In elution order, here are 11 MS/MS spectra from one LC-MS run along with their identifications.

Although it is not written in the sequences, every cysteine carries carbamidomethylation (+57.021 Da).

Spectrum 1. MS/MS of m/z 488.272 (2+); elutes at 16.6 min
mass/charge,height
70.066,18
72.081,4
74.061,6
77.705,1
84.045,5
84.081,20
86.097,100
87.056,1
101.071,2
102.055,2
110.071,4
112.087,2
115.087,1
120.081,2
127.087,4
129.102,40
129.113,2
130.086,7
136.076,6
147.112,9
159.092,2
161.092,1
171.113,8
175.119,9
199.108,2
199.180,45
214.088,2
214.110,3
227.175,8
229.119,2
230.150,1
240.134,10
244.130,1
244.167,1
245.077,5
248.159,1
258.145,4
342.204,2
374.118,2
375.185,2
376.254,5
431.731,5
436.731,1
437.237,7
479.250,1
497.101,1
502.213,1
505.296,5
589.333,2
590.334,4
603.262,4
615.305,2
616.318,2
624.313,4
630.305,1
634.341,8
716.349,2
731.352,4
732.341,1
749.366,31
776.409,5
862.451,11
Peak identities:
74.061 → T immonium
84.045 → E-H2O immonium
84.081 → K-NH3 immonium
86.097 → L/I immonium
102.055 → E immonium
129.102 → y1-H2O
130.086 → y1-NH3
147.112 → y1
199.180 → a2
227.175 → b2
229.119 → internal-LD
230.150 → y2-H2O
240.134 → internal-EK-H2O
245.077 → internal-DE
248.159 → y2
258.145 → internal-EK
342.204 → b3
374.118 → internal-DEE
375.185 → y6^2
376.254 → y3
431.731 → y7^2
502.213 → internal-DEEK
505.296 → y4
634.341 → y5
731.352 → y6-H2O
732.341 → y6-NH3
749.366 → y6
862.451 → y7
Likeliest peptide: LLDEEKTK, 99%
Chemical formula: C42H74N10O16 | Matched intensity: 76% | Bonds covered: 7 of 7 | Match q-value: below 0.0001 | Source protein: UspA domain-containing protein (DPMN_016795, A0A9D4S5V4) | Location: 72-79

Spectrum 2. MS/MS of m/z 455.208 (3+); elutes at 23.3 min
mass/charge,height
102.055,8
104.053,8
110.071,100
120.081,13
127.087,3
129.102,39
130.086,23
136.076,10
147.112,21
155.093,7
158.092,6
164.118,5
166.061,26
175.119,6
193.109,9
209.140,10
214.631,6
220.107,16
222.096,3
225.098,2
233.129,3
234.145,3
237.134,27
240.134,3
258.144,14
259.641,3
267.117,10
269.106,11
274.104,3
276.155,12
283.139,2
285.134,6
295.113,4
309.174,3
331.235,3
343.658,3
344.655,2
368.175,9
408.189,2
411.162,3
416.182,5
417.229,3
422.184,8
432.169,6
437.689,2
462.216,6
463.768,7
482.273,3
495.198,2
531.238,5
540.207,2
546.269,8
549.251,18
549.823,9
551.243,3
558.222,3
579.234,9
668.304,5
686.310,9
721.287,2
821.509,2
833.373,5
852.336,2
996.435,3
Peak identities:
102.055 → E immonium
104.053 → M immonium
110.071 → H immonium
120.081 → F immonium
129.102 → y1-H2O
130.086 → y1-NH3
136.076 → Y immonium
147.112 → y1
209.140 → a2
225.098 → internal-HS
237.134 → b2
258.144 → y2-H2O
267.117 → internal-MY-CO
269.106 → internal-HM
274.104 → internal-SGE
276.155 → y2
285.134 → internal-FH
295.113 → internal-MY
343.658 → y6^2
368.175 → b3
408.189 → b6^2
411.162 → internal-HSGE
422.184 → y10^3
432.169 → internal-HMY
462.216 → y4
531.238 → b4
549.251 → y5
579.234 → internal-HMYF
668.304 → y6-H2O
686.310 → y6
833.373 → y7
996.435 → y8
Likeliest peptide: VHMYFHSGEEK, 99%
Chemical formula: C61H86N16O18S | Matched intensity: 72% | Bonds covered: 9 of 10 | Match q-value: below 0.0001 | Source protein: Superoxide dismutase copper/zinc binding domain-containing protein (DPMN_117744, A0A9D4JL19) | Location: 78-88

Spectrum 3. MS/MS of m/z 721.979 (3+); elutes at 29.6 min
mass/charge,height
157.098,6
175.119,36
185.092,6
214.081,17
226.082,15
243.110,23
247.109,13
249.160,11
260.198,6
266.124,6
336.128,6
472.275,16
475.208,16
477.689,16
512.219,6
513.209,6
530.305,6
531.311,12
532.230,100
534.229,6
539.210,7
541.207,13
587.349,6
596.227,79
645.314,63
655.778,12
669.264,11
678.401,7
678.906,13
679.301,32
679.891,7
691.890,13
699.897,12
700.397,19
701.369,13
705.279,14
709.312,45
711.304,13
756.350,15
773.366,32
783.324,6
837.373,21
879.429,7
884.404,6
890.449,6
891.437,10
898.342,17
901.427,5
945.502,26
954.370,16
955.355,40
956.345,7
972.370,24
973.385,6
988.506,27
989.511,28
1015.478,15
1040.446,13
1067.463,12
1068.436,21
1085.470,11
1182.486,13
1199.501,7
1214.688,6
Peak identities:
175.119 → y1
475.208 → y4-CH4SO
477.689 → b8-H2O^2
532.230 → y5-CH4SO
534.229 → b9-H2O^2
539.210 → y4
541.207 → b4-NH3
596.227 → y5
645.314 → y6-CH4SO
655.778 → b11-NH3^2
669.264 → b5-NH3
709.312 → y6
837.373 → y7
898.342 → b7-NH3
901.427 → y8-CH4SO
954.370 → b8-H2O
955.355 → b8-NH3
972.370 → b8
1015.478 → y9-CH4SO
1067.463 → b9-H2O
1068.436 → b9-NH3
1085.470 → b9
1182.486 → b10-NH3
1199.501 → b10
Likeliest peptide: QYEHQNDGINQQLGGCM[+15.9949]R, 90%
Chemical formula: C86H134N30O32S2 | Matched intensity: 55% | Bonds covered: 8 of 17 | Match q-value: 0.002 | Source protein: L-type lectin-like domain-containing protein (DPMN_140559, A0A9D4JGT0) | Location: 159-176

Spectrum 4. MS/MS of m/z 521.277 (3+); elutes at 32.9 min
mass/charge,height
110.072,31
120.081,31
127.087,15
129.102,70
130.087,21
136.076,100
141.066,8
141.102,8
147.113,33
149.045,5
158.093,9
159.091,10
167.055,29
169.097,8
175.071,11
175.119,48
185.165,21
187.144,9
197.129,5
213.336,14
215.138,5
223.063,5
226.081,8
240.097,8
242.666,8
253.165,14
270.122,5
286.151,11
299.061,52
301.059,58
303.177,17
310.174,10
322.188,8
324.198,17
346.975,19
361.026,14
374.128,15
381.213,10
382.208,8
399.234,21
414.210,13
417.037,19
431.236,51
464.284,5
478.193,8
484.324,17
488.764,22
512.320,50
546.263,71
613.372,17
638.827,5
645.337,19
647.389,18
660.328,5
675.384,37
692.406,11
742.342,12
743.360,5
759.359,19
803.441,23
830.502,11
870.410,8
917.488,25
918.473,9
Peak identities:
127.087 → b2-NH3^2
136.076 → Y immonium
158.093 → y1-NH3
175.119 → y1
253.165 → b2-NH3
286.151 → y2-NH3
303.177 → y2
382.208 → b3-NH3
399.234 → b3
414.210 → y3-NH3
431.236 → y3
484.324 → a4
512.320 → b4
546.263 → y4
645.337 → y5
647.389 → a5
675.384 → b5
742.342 → y6-NH3
803.441 → b6
870.410 → y7-NH3
917.488 → b7
Likeliest peptide: LRELYQNVDQQR, 99%
Chemical formula: C66H108N22O22 | Matched intensity: 46% | Bonds covered: 9 of 11 | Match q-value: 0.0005 | Source protein: PH domain-containing protein (DPMN_174406, A0A9D4E4K2) | Location: 118-129

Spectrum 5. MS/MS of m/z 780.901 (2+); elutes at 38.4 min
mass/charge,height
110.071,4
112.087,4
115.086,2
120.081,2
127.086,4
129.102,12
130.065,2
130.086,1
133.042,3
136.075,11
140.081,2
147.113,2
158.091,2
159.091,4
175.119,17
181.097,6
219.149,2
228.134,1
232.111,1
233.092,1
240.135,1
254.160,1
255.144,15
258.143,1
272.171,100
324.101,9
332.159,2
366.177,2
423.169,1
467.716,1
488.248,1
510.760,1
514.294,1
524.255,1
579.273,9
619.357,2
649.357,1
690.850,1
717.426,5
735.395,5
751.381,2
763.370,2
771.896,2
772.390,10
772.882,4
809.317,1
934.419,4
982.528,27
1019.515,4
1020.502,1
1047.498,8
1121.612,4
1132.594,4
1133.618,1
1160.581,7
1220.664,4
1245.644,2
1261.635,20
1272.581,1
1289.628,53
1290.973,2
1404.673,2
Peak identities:
112.087 → R-NH3 immonium
133.042 → C(cam) immonium
136.075 → Y immonium
158.091 → y1-NH3
175.119 → y1
240.135 → internal-SGI-H2O
254.160 → y2-H2O
255.144 → y2-NH3
258.143 → internal-SGI
272.171 → y2
324.101 → b2
423.169 → b3
467.716 → b8^2
514.294 → y4
524.255 → b9^2
579.273 → b4
619.357 → y11^2
690.850 → y12-NH3^2
771.896 → precursor-H2O^2
772.390 → precursor-NH3^2
934.419 → b8
982.528 → y9
1047.498 → b9
1121.612 → y10-NH3
1132.594 → a10
1160.581 → b10
1220.664 → y11-NH3
1261.635 → a11
1289.628 → b11
Likeliest peptide: YCVRPNSGIIEPR, 99%
Chemical formula: C67H109N21O20S | Matched intensity: 79% | Bonds covered: 8 of 12 | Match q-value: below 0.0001 | Source protein: MSP domain-containing protein (DPMN_178182, A0A9D4IJM6) | Location: 52-64

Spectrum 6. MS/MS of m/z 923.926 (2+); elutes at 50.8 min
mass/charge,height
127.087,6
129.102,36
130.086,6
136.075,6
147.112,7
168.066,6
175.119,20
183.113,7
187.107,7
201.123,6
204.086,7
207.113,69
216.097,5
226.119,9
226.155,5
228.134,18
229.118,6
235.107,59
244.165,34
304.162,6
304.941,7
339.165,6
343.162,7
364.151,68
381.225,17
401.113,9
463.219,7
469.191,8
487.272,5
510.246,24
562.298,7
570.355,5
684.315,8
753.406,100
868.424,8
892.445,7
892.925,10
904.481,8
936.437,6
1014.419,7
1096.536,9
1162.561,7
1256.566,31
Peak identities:
129.102 → y1-H2O
130.086 → y1-NH3
147.112 → y1
201.123 → internal-EV-CO
207.113 → a2
226.119 → internal-PQ
226.155 → y2-H2O
228.134 → internal-VQ
229.118 → internal-EV
235.107 → b2
244.165 → y2
364.151 → b3
381.225 → y3
463.219 → b4
510.246 → internal-PQFH
684.315 → y11-NH3^2
753.406 → y6
868.424 → y7
1096.536 → y9
1256.566 → y10
Likeliest peptide: SFEVQCEVDPQFHPK, 99%
Chemical formula: C82H119N21O26S | Matched intensity: 75% | Bonds covered: 10 of 14 | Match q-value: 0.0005 | Source protein: K Homology domain-containing protein (DPMN_129122, A0A9D4H8G3) | Location: 962-976

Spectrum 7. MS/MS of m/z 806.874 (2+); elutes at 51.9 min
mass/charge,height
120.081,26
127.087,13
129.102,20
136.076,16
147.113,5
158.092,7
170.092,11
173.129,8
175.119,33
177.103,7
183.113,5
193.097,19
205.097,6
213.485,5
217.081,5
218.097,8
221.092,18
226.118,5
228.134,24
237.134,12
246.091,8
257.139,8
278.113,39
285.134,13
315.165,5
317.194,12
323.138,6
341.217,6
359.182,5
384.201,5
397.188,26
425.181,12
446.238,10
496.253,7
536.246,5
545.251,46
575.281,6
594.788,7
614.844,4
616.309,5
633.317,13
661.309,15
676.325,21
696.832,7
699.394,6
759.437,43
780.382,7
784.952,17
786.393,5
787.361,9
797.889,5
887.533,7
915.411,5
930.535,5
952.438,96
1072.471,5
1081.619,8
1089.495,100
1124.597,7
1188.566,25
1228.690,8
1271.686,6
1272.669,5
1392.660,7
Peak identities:
120.081 → F immonium
136.076 → Y immonium
158.092 → y1-NH3
175.119 → y1
177.103 → internal-GF-CO
193.097 → a2
205.097 → internal-GF
221.092 → b2
237.134 → internal-VH
257.139 → internal-HF-CO
278.113 → b3
285.134 → internal-HF
317.194 → y3
384.201 → internal-FVH
397.188 → a4
425.181 → b4
446.238 → y4
536.246 → y9-H2O^2
545.251 → y9^2
575.281 → y5
594.788 → y10^2
633.317 → a6
661.309 → b6
676.325 → y6
696.832 → y12^2
787.361 → y7-H2O
952.438 → y8
1072.471 → y9-NH3
1089.495 → y9
1188.566 → y10
1392.660 → y12
Likeliest peptide: GYGFVHFETEEAAR, 99%
Chemical formula: C73H101N19O23 | Matched intensity: 69% | Bonds covered: 10 of 13 | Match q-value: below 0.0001 | Source protein: RRM domain-containing protein (DPMN_187709, A0A9D4DSM0) | Location: 20-33

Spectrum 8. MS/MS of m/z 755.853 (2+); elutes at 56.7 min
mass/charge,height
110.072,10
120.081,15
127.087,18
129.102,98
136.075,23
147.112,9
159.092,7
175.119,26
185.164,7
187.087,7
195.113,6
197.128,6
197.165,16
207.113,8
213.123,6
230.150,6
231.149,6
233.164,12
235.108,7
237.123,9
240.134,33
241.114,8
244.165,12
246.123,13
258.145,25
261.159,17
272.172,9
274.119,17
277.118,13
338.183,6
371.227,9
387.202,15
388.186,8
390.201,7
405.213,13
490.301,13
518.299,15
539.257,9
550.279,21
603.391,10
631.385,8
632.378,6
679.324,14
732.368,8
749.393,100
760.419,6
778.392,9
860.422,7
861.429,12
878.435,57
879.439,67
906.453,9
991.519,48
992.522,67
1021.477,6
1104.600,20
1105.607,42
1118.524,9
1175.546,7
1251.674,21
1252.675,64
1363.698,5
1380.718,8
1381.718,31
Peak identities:
120.081 → F immonium
136.075 → Y immonium
175.119 → y1
207.113 → a2
235.108 → b2
550.279 → y4
679.324 → y5
778.392 → y6
906.453 → y7
1021.477 → y8
1118.524 → y9
1175.546 → y10
Likeliest peptide: YATGPDQVEPMFR, 90%
Chemical formula: C67H99N17O21S | Matched intensity: 13% | Bonds covered: 9 of 12 | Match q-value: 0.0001
Probably co-isolated: KEFLIEPISNYR (2+, m/z 754.91): b2 258.145, y2 338.183, b3 405.213, b4 518.299, y4 539.257, b5 631.385, y6 749.393, b6 760.419, y7 878.435, y8 991.519, y9 1104.600, y10 1251.674, y11 1380.718

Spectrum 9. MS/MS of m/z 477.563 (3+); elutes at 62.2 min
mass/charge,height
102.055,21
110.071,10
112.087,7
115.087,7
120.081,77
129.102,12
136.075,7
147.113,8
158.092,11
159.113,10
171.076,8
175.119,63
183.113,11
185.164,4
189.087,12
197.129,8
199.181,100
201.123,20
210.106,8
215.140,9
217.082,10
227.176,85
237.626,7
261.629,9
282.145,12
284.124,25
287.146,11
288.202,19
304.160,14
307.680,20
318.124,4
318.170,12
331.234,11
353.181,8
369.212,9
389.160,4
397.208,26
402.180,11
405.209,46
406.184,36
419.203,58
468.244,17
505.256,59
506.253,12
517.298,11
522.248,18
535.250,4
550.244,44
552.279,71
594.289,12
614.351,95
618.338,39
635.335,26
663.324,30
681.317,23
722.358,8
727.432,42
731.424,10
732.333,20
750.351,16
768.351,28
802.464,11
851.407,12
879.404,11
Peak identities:
102.055 → E immonium
112.087 → R-NH3 immonium
120.081 → F immonium
158.092 → y1-NH3
175.119 → y1
210.106 → b3^2
304.160 → y2
402.180 → b3-NH3
405.209 → y3
419.203 → b3
522.248 → a4
535.250 → y4-NH3
550.244 → b4
552.279 → y4
635.335 → a5
663.324 → b5
681.317 → y5
768.351 → y6
851.407 → a7
879.404 → b7
Likeliest peptide: FRDMLSEFTER, 99%
Chemical formula: C62H95N17O20S | Matched intensity: 40% | Bonds covered: 8 of 10 | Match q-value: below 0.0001 | Source protein: Pur-alpha (DPMN_006504, A0A9D4MUA2) | Location: 231-241

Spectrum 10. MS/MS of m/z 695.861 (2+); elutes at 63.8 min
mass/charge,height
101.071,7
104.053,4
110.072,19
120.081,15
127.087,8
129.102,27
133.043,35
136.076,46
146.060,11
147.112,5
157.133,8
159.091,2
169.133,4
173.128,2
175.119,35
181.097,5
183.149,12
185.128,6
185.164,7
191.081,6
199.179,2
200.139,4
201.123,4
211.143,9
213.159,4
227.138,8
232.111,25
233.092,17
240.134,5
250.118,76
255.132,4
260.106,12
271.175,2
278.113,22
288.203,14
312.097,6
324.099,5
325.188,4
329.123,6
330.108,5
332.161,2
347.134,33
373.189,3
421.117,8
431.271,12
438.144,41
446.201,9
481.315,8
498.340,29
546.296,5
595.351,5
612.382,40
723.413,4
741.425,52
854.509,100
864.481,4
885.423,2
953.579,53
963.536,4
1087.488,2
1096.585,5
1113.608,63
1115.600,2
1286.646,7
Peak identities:
133.043 → C(cam) immonium
136.076 → Y immonium
175.119 → y1
183.149 → internal-PI-CO
185.164 → internal-VI-CO
211.143 → internal-PI
213.159 → internal-VI
250.118 → a2
260.106 → b2-H2O
271.175 → y2-NH3
278.113 → b2
288.203 → y2
324.099 → internal-YC
325.188 → internal-NPI
373.189 → internal-CVI
421.117 → b3-NH3
438.144 → b3
481.315 → y4-NH3
498.340 → y4
595.351 → y5-NH3
612.382 → y5
723.413 → y6-H2O
741.425 → y6
854.509 → y7
953.579 → y8
1096.585 → y9-NH3
1113.608 → y9
Likeliest peptide: NYCVIENPIIR, 99%
Chemical formula: C61H99N17O18S | Matched intensity: 70% | Bonds covered: 8 of 10 | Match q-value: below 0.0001 | Source protein: Major vault protein (DPMN_006608, A0A9D4MVN2) | Location: 62-72

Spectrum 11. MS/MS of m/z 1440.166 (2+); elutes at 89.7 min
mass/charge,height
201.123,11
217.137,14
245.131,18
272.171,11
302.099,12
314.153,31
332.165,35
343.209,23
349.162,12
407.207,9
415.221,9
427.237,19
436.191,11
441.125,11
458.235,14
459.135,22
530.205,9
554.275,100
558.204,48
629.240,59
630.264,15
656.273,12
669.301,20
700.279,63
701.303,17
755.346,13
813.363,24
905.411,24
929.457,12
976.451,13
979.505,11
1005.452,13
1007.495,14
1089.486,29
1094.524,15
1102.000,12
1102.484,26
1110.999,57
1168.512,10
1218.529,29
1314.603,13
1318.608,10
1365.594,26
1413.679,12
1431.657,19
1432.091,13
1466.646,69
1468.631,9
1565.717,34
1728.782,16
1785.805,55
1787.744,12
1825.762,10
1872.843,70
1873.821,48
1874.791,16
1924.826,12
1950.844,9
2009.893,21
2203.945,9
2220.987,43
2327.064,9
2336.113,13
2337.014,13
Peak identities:
201.123 → internal-SI
217.137 → a2
245.131 → b2
314.153 → b3-H2O
332.165 → b3
349.162 → internal-PNH
407.207 → y3
415.221 → internal-SIVD
427.237 → b4-H2O
436.191 → internal-PNHS
554.275 → y4
669.301 → y5
929.457 → y7
979.505 → a9
1005.452 → y16^2
1007.495 → b9
1089.486 → y8
1094.524 → b10
1102.000 → y18-H2O^2
1102.484 → y18-NH3^2
1110.999 → y18^2
1168.512 → y19^2
1218.529 → y9
1314.603 → b12
1365.594 → y10
1413.679 → b13
1431.657 → precursor-NH3^2
1466.646 → y11
1565.717 → y12
1728.782 → y13
1785.805 → y14
1872.843 → y15
2009.893 → y16
2203.945 → y18-NH3
2220.987 → y18
Likeliest peptide: IMSIVDPNHSGYVTFECFLDFMTR, 99%
Chemical formula: C129H191N31O38S3 | Matched intensity: 62% | Bonds covered: 17 of 23 | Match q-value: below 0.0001 | Source protein: F-actin cross-linking protein (DPMN_090261, A0A9D4KXE1) | Location: 793-816

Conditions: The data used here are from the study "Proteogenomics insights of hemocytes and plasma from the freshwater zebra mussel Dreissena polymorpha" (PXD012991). Sample from Dreissena polymorpha. The proteins had been digested by trypsin. Spectrometer: Q Exactive.